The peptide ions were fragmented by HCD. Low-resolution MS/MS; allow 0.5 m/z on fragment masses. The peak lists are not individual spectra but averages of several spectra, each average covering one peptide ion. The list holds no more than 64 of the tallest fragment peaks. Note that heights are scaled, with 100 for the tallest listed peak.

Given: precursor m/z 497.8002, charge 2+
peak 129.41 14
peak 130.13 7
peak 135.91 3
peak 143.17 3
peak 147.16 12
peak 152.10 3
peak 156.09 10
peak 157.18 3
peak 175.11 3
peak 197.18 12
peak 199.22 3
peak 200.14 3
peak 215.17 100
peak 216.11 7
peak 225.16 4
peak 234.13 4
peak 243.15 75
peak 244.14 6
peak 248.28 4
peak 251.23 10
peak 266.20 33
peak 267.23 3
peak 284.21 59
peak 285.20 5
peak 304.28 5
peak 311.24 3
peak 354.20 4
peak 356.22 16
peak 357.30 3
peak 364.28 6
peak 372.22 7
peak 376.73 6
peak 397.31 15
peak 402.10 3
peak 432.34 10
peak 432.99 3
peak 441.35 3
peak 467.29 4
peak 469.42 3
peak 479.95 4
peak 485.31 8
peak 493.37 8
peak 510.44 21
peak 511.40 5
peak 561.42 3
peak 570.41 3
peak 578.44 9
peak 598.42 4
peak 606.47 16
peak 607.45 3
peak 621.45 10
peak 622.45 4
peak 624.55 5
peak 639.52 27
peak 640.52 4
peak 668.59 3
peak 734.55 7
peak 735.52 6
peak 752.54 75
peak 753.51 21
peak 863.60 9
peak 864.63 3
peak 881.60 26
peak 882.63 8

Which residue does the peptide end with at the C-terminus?
Lysine (K).

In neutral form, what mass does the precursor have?
Multiplying (m/z − 1.00728) by 2 gives a neutral mass of 993.586 Da.

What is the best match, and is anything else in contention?
LELELIHK (firm)

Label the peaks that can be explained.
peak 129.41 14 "?"
peak 130.13 7 "y1-NH3"
peak 135.91 3 "?"
peak 143.17 3 "?"
peak 147.16 12 "y1"
peak 152.10 3 "?"
peak 156.09 10 "?"
peak 157.18 3 "?"
peak 175.11 3 "?"
peak 197.18 12 "?"
peak 199.22 3 "?"
peak 200.14 3 "?"
peak 215.17 100 "a2"
peak 216.11 7 "?"
peak 225.16 4 "b2-H2O"
peak 234.13 4 "?"
peak 243.15 75 "b2"
peak 244.14 6 "?"
peak 248.28 4 "?"
peak 251.23 10 "?"
peak 266.20 33 "y2-H2O"
peak 267.23 3 "?"
peak 284.21 59 "y2"
peak 285.20 5 "?"
peak 304.28 5 "?"
peak 311.24 3 "?"
peak 354.20 4 "?"
peak 356.22 16 "b3"
peak 357.30 3 "b3 isotope"
peak 364.28 6 "?"
peak 372.22 7 "?"
peak 376.73 6 "?"
peak 397.31 15 "y3"
peak 402.10 3 "?"
peak 432.34 10 "y7-H2O++"
peak 432.99 3 "?"
peak 441.35 3 "y7++"
peak 467.29 4 "b4-H2O"
peak 469.42 3 "?"
peak 479.95 4 "?"
peak 485.31 8 "b4"
peak 493.37 8 "y4-NH3"
peak 510.44 21 "y4"
peak 511.40 5 "y4 isotope"
peak 561.42 3 "?"
peak 570.41 3 "a5"
peak 578.44 9 "?"
peak 598.42 4 "b5"
peak 606.47 16 "?"
peak 607.45 3 "?"
peak 621.45 10 "y5-H2O"
peak 622.45 4 "?"
peak 624.55 5 "?"
peak 639.52 27 "y5"
peak 640.52 4 "y5 isotope"
peak 668.59 3 "?"
peak 734.55 7 "y6-H2O"
peak 735.52 6 "?"
peak 752.54 75 "y6"
peak 753.51 21 "y6 isotope"
peak 863.60 9 "y7-H2O"
peak 864.63 3 "y7-H2O isotope"
peak 881.60 26 "y7"
peak 882.63 8 "y7 isotope"

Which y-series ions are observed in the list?
y1, y2, y3, y4, y5, y6 and y7.

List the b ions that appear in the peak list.
b2, b3, b4 and b5.

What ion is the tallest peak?
Identity of m/z 215.17: a2 - the first 2 residues (LE), charge 1+, minus CO.